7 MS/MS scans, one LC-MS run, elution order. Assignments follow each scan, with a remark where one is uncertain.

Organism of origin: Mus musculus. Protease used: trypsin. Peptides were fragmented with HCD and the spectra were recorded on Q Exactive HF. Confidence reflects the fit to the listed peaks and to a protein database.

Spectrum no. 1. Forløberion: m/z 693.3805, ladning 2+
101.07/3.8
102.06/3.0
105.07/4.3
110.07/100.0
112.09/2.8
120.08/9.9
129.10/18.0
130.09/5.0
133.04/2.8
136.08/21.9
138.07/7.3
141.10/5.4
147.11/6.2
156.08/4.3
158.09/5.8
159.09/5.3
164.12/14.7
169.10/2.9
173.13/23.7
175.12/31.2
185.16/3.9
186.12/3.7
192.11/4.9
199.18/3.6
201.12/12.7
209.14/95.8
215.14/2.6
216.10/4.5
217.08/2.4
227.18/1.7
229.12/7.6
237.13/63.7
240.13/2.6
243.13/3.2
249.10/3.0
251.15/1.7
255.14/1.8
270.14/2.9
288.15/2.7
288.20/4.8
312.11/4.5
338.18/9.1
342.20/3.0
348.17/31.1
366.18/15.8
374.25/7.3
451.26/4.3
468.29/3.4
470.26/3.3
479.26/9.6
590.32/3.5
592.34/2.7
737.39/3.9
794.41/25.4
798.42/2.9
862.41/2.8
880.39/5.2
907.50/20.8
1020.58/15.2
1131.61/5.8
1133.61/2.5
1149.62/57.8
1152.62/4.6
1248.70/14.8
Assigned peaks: y1 = 175.12, y3 = 374.25, y5 = 590.32, y6 = 737.39, y7 = 794.41, y8 = 907.50, y9 = 1020.58, y10 = 1149.62, y11 = 1248.70, b2 = 237.13, b3 = 366.18, b4 = 479.26, b5 = 592.34, y1-NH3 = 158.09, y10-H2O = 1131.61, b3-H2O = 348.17, a2 = 209.14, a3 = 338.18, a4 = 451.26, int. IL-CO = 199.18, int. VE-CO = 201.12, int. EI-CO = 215.14, int. SE = 217.08, int. IL = 227.18, int. VE = 229.12, int. EI = 243.13, int. VEI = 342.20, imm E = 102.06, imm H = 110.07, imm R-NH3 = 112.09, imm F = 120.08
Proposed peptide: HVEILGFSEAKR, high

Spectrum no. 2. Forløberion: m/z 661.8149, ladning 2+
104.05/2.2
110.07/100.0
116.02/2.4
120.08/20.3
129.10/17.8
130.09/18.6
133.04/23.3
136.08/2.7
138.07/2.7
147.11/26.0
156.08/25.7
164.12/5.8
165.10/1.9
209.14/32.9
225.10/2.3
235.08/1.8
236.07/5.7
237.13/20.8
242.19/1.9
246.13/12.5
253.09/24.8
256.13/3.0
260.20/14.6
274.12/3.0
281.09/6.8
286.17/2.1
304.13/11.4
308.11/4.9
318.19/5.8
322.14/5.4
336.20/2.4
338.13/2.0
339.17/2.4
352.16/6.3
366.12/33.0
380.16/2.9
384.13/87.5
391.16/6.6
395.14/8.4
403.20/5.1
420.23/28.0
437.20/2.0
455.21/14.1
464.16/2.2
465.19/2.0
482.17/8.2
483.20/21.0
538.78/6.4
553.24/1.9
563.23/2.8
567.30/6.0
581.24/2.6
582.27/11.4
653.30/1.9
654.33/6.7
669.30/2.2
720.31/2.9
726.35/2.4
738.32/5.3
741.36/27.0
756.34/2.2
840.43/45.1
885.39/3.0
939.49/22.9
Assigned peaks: y1 = 147.11, y2 = 260.20, y3 = 420.23, y4 = 567.30, y5 = 654.33, y6 = 741.36, y7 = 840.43, y8 = 939.49, y9++ = 538.78, b3 = 384.13, b4 = 483.20, b5 = 582.27, b6 = 669.30, b7 = 756.34, y1-H2O = 129.10, y1-NH3 = 130.09, y2-H2O = 242.19, y3-NH3 = 403.20, b3-H2O = 366.12, b4-H2O = 465.19, b7-H2O = 738.32, b8-H2O = 885.39, a4 = 455.21, p-NH3++ = 653.30, int. HV-CO = 209.14, int. DH-CO = 225.10, int. HV = 237.13, int. C(cam)I-CO = 246.13, int. DH = 253.09, int. C(cam)I = 274.12, int. VVS = 286.17, int. SSF-H2O = 304.13, int. FC(cam) = 308.11, int. SSF = 322.14, int. HVV = 336.20, int. DHV = 352.16, int. SFC(cam) = 395.14, int. SSFC(cam) = 482.17, imm M = 104.05, imm H = 110.07, imm F = 120.08, imm C(cam) = 133.04
Proposed peptide: MDHVVSSFC(cam)IK, high

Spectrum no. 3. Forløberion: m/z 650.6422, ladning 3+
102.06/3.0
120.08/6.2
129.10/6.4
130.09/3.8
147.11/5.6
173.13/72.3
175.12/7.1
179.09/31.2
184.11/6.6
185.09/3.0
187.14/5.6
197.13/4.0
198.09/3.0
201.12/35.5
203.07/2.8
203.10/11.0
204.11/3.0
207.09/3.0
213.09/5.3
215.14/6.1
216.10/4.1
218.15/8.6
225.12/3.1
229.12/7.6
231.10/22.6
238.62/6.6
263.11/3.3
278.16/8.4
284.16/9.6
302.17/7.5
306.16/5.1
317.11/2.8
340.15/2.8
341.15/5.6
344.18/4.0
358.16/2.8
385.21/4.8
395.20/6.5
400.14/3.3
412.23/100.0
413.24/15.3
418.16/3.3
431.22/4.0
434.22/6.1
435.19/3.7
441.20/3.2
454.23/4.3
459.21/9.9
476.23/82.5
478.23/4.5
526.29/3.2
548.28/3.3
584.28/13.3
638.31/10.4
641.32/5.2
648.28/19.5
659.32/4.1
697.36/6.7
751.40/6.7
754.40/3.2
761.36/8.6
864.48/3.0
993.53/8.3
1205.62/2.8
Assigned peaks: y1 = 175.12, y4 = 476.23, y4++ = 238.62, y6 = 648.28, y7 = 761.36, b2 = 201.12, b3 = 302.17, b4 = 431.22, b6 = 659.32, y4-CH4SO = 412.23, y6-CH4SO = 584.28, y7-CH4SO = 697.36, b3-H2O = 284.16, b5-H2O = 526.29, b6-H2O = 641.32, b7-H2O = 754.40, a2 = 173.13, int. DP-CO = 185.09, int. LT-CO = 187.14, int. LT-H2O = 197.13, int. NT-H2O = 198.09, int. SD = 203.07, int. TE-CO = 203.10, int. DP = 213.09, int. LT = 215.14, int. NT = 216.10, int. LD = 229.12, int. TE = 231.10, int. SDN = 317.11, int. ELD-H2O = 340.15, int. LTE = 344.18, int. ELD = 358.16, int. SDNT = 418.16, int. TELD = 459.21, imm E = 102.06
Proposed peptide: SLTELDLSDNTLGDPGM(ox)R, medium; or SLTELDLSDNTLGDP(ox)GMR, very low
Same sequence; the site is what is uncertain.

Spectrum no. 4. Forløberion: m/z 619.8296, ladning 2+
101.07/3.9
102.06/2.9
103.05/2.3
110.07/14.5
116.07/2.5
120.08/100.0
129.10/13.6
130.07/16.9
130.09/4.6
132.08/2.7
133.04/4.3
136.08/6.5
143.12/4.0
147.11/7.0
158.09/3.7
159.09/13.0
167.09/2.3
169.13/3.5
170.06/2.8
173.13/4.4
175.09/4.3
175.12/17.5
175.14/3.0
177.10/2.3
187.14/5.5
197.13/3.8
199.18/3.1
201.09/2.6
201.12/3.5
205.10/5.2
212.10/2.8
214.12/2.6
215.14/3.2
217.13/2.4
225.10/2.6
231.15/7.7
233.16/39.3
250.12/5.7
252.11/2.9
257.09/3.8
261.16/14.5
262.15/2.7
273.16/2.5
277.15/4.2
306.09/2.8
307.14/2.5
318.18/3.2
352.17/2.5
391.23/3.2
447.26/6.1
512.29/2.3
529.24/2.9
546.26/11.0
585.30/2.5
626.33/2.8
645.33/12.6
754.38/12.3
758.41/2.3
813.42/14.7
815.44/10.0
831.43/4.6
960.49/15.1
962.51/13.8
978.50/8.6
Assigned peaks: -
Proposed peptide: no peptide assigned

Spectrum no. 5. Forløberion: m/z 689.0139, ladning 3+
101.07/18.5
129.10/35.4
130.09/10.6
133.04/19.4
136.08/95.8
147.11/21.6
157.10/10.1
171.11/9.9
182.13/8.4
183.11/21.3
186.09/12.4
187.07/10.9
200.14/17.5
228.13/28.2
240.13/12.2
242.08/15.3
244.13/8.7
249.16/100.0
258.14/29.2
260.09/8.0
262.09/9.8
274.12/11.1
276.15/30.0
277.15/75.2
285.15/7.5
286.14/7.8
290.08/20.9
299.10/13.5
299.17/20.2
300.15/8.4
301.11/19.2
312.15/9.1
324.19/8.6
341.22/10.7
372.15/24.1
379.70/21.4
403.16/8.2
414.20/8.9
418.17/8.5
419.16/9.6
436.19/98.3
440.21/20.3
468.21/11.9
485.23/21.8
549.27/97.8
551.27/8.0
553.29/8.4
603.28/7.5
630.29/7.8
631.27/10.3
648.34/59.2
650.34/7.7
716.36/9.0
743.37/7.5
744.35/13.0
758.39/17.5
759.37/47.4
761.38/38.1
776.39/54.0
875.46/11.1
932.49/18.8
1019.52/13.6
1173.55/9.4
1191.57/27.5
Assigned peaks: y1 = 147.11, y2 = 276.15, y3 = 436.19, y4 = 549.27, y5 = 648.34, y6 = 776.39, y7 = 875.46, y8 = 932.49, y9 = 1019.52, y11 = 1191.57, b2 = 277.15, b7 = 761.38, y1-H2O = 129.10, y1-NH3 = 130.09, y2-H2O = 258.14, y3-H2O = 418.17, y3-NH3 = 419.16, y6-H2O = 758.39, y6-NH3 = 759.37, y6-H2O++ = 379.70, b7-H2O = 743.37, b7-NH3 = 744.35, b12-NH3 = 1173.55, a2 = 249.16, int. GV = 157.10, int. IG = 171.11, int. NA = 186.09, int. GE = 187.07, int. VQ-CO = 200.14, int. VQ = 228.13, int. GDS-H2O = 242.08, int. SGV = 244.13, int. GDS = 260.09, int. C(cam)E-CO = 262.09, int. LC(cam) = 274.12, int. GVQ = 285.15, int. LGD = 286.14, int. C(cam)E = 290.08, int. NAL = 299.17, int. GEN = 301.11, int. QVL = 341.22, int. GENA = 372.15, int. LC(cam)E = 403.16, int. IGEN = 414.20, imm Q = 101.07, imm C(cam) = 133.04, imm Y = 136.08
Proposed peptide: LYIGENALGDSGVQVLC(cam)EK, high

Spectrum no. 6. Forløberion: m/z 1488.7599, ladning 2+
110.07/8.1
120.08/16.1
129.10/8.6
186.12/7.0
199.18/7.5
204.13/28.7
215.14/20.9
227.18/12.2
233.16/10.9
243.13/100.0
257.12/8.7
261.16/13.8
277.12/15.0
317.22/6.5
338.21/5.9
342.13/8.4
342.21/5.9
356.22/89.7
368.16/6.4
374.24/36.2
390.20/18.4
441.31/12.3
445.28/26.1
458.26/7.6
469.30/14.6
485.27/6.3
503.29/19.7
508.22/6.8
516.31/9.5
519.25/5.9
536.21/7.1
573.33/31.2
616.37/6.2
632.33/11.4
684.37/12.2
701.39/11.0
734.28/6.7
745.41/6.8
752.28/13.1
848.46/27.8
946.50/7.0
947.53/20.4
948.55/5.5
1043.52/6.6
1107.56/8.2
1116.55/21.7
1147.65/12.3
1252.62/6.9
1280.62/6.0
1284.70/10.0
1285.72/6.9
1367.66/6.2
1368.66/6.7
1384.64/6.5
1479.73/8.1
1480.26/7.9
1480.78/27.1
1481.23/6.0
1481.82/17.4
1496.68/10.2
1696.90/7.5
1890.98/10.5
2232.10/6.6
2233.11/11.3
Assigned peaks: y2 = 204.13, y3 = 317.22, y4 = 374.24, y5 = 445.28, y6 = 516.31, y7 = 573.33, y8 = 701.39, y9 = 848.46, y10 = 947.53, y12 = 1147.65, y13 = 1284.70, y17 = 1696.90, y19 = 1890.98, y22 = 2232.10, y22++ = 1116.55, b2 = 243.13, b3 = 356.22, b4 = 469.30, b5 = 616.37, b6 = 745.41, b11 = 1280.62, b13 = 1496.68, y1-H2O = 129.10, y2-H2O = 186.12, y8-NH3 = 684.37, b3-H2O = 338.21, a2 = 215.14, a4 = 441.31, a11 = 1252.62, p-NH3++ = 1480.26, int. LL-CO = 199.18, int. LL = 227.18, int. LF-CO = 233.16, int. QGA = 257.12, int. LF = 261.16, int. FE = 277.12, int. PED = 342.13, int. LFE = 390.20, int. ELLF = 503.29, int. PEDGH = 536.21, imm H = 110.07, imm F = 120.08, y22 isotope = 2233.11
Proposed peptide: LELLFEPEDGHSEPVHTVVFQGAAGIGK, high

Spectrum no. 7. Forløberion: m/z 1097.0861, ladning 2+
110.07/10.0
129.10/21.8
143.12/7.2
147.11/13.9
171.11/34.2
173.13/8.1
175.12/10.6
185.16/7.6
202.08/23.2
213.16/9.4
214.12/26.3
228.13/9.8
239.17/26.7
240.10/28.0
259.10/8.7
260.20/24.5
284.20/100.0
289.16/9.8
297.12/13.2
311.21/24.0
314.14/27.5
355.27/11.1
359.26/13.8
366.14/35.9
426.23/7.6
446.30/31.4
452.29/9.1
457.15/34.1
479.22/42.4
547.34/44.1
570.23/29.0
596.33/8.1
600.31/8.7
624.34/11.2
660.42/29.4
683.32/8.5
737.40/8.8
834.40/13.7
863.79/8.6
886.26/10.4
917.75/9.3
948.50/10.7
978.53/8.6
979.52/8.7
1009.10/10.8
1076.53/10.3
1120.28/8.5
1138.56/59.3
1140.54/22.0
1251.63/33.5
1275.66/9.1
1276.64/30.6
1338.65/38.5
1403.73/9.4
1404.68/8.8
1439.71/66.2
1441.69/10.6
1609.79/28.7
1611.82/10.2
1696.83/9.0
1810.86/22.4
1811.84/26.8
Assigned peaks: y1 = 147.11, y2 = 260.20, y3 = 359.26, y4 = 446.30, y5 = 547.34, y6 = 660.42, y9 = 978.53, y10 = 1138.56, y11 = 1251.63, y12 = 1338.65, y13 = 1439.71, b2 = 171.11, b3 = 284.20, y1-H2O = 129.10, b7-NH3 = 624.34, a2 = 143.12, int. LV-CO = 185.16, int. NS = 202.08, int. LV = 213.16, int. VN = 214.12, int. NSG = 259.10
Proposed peptide: LGLVNSGLTSIC(cam)C(cam)SALTSVLK, high